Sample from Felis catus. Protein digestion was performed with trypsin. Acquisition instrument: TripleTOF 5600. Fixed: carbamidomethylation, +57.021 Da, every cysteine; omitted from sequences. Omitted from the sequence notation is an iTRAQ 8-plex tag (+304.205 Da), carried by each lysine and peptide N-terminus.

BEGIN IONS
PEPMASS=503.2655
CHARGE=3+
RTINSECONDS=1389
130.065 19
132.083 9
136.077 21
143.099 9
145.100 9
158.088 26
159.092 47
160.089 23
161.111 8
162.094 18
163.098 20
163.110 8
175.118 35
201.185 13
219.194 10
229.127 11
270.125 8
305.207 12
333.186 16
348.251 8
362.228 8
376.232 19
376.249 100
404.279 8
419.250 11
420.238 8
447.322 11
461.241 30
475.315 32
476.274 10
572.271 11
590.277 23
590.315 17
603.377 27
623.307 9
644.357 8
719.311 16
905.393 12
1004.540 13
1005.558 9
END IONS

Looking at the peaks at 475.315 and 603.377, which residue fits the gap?
They sit 128.062 apart, and that matches glutamine (Q) (residue mass 128.059).

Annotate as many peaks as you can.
{"y1 +R": 175.118, "y3 +SA": 333.186, "y5 +GA": 461.241, "y6 +E": 590.277, "y8 +WE": 905.393, "b1 +A": 376.249, "b2 +V": 475.315, "b3 +Q": 603.377, "y2-17": 229.127, "y6-18": 572.271, "a1": 348.251, "a2": 447.322, "imm(W)": 159.092}

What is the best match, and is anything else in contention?
AVQWEEGASAR
Estimated probability: 0.90
Also possible: none